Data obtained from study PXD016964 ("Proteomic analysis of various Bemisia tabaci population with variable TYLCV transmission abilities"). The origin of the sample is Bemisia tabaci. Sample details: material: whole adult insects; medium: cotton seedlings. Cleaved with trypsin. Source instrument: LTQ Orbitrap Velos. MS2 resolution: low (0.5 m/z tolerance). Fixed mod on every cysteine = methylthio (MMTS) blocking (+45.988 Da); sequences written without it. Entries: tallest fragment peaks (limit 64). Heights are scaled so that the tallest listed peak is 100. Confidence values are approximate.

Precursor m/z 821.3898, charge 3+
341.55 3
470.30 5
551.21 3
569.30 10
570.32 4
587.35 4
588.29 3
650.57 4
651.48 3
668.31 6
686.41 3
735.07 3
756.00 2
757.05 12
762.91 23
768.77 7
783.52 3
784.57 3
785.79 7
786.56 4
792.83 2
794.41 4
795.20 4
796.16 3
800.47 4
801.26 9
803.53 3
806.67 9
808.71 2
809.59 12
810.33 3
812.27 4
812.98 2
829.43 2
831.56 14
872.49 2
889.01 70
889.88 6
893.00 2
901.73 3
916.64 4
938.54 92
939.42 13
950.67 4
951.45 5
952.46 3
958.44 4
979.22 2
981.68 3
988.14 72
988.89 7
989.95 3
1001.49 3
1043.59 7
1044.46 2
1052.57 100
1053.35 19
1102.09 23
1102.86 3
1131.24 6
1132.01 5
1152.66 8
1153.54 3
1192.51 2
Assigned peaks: 829.43 is y(7), 958.44 is y(8), 757.05 is y(13)++, 831.56 is y(14)++, 889.01 is y(15)++, 938.54 is y(16)++, 988.14 is y(17)++, 1052.57 is y(18)++, 1102.09 is y(19)++, 1152.66 is y(20)++, 587.35 is b(6), 686.41 is b(7), 801.26 is b(8), 762.91 is y(20)-H2O+++, 569.30 is b(6)-H2O, 668.31 is b(7)-H2O, 570.32 is b(6)-H2O 13C
Peptide candidates:
* SATVEVVDCPDLTQEPFHLTSK [secure, 99%]
Formula: C106H168N26O37S2 | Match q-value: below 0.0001 | Species: Bemisia tabaci | Residues whose order the peaks leave open: S1-A2, P10-Q14, P16-K22